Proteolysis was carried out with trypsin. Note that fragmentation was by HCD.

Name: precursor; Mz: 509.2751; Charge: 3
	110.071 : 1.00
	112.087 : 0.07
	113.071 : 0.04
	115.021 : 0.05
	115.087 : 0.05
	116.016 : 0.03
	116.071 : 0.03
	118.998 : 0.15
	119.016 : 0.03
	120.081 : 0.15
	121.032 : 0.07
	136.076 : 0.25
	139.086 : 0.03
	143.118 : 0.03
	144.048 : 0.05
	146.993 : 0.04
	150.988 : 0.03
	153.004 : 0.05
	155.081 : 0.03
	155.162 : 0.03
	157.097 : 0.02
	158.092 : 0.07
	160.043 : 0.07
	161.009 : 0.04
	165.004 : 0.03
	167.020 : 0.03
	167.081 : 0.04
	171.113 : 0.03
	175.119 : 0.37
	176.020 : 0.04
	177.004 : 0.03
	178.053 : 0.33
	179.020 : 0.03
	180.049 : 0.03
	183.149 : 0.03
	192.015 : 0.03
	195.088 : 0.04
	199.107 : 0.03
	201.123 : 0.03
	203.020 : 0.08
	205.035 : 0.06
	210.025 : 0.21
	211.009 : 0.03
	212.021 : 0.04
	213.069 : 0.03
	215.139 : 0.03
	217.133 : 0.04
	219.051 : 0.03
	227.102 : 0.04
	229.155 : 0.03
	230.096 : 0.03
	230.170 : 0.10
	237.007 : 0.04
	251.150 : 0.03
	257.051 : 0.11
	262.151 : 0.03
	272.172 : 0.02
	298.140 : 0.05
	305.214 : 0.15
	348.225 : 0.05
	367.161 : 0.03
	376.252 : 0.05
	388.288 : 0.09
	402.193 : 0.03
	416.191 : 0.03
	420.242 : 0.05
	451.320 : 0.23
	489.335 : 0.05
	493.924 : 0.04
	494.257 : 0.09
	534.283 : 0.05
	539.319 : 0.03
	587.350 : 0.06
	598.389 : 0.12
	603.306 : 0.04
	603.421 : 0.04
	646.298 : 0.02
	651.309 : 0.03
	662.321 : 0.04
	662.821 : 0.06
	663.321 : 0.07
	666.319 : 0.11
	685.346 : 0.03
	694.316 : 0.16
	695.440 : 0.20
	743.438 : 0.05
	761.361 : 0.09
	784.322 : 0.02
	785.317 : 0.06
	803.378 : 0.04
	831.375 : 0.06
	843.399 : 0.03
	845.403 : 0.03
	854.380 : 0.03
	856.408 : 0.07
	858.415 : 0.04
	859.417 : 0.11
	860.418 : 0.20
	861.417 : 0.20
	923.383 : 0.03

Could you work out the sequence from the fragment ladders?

The precursor is at m/z 509.2751, its charge is 3+, and its neutral mass is 1524.803 Da.

y series from the C-terminal end, starting value H2O + H+ (19.018):
y1 451.320: +432.302 = K(+304.21)
y2 598.389: +147.069 = F
y3 695.440: +97.051 = P
From the last y ion up to MH+: 830.37 = an unassigned stretch

Beginning at a proton (1.007), read the b ions from the N-terminus:
b1 420.242: +419.235 = D with the terminal +304.21
b2 534.283: +114.041 = N
b3 694.316: +160.033 = C(+57.02)
b4 831.375: +137.059 = H
Delta mass, final b ion to full peptide (MH+ minus water): 676.43 = an unassigned stretch

Assigned peptide [TMTpro]-DNC[Carbamidomethyl]HPFK[TMTpro], theoretical mass 1524.800 Da.

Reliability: near certain, 98%
Interpreted peaks: 451.320 is y1; 598.389 is y2; 695.440 is y3; 348.225 is y3²⁺; 420.242 is b1; 534.283 is b2; 694.316 is b3; 831.375 is b4; 416.191 is b4²⁺; 666.319 is a3; 803.378 is a4; 110.071 is immonium H; 120.081 is immonium F; 305.214 is intact tag